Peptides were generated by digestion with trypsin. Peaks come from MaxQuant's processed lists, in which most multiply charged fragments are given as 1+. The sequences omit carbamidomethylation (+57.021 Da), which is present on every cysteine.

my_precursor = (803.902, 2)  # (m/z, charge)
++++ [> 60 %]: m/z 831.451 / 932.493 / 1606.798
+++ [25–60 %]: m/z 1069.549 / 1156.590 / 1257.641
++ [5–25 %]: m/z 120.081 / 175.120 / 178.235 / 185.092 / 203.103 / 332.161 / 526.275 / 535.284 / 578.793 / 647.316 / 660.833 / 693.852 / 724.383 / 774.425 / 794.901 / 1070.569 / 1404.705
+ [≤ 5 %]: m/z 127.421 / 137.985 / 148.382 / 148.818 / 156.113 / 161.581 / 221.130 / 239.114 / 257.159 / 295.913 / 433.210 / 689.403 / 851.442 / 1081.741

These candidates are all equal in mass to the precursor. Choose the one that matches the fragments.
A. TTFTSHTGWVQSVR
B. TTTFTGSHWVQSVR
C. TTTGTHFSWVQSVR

Select A (TTFTSHTGWVQSVR). The matched b and y ions number 11 for A, 6 for B and 4 for C.

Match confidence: near certain
Fragment assignments: Imm-F = 120.081 | y1 = 175.120 | b2-H2O = 185.092 | b2 = 203.103 | internal HT = 239.114 | y2-NH3 = 257.159 | b3-H2O = 332.161 | b4-H2O = 433.210 | y9-H2O++ = 526.275 | y9++ = 535.284 | y10++ = 578.793 | y12-H2O++ = 693.852 | y6 = 774.425 | precursor-H2O++ = 794.901 | y7 = 831.451 | y8 = 932.493 | y9 = 1069.549 | y10 = 1156.590 | y11 = 1257.641 | y12 = 1404.705 | precursor = 1606.798